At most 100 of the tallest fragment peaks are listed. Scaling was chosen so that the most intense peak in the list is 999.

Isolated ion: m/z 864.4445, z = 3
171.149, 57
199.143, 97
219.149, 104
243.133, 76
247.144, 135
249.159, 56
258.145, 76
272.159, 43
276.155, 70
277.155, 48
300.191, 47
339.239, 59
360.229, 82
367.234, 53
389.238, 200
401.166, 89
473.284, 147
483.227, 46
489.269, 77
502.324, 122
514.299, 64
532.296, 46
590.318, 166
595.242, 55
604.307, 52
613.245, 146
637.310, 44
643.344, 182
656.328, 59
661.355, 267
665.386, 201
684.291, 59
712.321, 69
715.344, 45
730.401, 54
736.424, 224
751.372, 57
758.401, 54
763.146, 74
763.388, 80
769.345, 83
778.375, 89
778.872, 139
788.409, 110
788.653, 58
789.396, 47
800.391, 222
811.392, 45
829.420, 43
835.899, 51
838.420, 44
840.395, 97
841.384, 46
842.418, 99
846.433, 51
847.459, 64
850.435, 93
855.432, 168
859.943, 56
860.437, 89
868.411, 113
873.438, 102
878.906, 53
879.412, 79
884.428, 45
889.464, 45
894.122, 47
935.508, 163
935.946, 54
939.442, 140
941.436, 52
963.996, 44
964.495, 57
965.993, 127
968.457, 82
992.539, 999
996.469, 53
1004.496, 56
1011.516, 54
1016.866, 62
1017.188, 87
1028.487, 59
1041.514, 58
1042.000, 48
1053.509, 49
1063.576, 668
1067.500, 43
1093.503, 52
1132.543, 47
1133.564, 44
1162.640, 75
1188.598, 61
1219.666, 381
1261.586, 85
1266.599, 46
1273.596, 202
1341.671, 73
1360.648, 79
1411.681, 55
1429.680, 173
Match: FVLETAPDPTSDVGVAGAQAYILEK - very high, 99%
Mods: none
Chemical formula: C117H183N27O39
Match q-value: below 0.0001
Measured neutral mass: 2590.312 Da
Order not fixed by the main ion series: F1-V2, P9-D12, A18-Q19, E24-K25
Labelled peaks:
276.155 y2
389.238 y3
502.324 y4
665.386 y5
736.424 y6
935.508 y8
992.539 y9
1063.576 y10
532.296 y10^2+
1162.640 y11
1219.666 y12
859.943 y17^2+
965.993 y19^2+
247.144 b2
360.229 b3
489.269 b4
590.318 b5
661.355 b6
758.401 b7
873.438 b8
1273.596 b12
1429.680 b14
258.145 y2-H2O
847.459 y7-NH3
643.344 b6-H2O
855.432 b8-H2O
1411.681 b14-H2O
219.149 a2
243.133 internal LE
249.159 internal YI-CO
277.155 internal YI
401.166 internal DPTS
613.245 internal PDPTSD

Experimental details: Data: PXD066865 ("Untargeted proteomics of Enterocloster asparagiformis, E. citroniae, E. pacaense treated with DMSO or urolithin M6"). Sample conditions: material: cell lysate; treatment: vehicle (DMSO); time: 4 h. Digestion of the proteins employed trypsin. Data were collected on Orbitrap Fusion.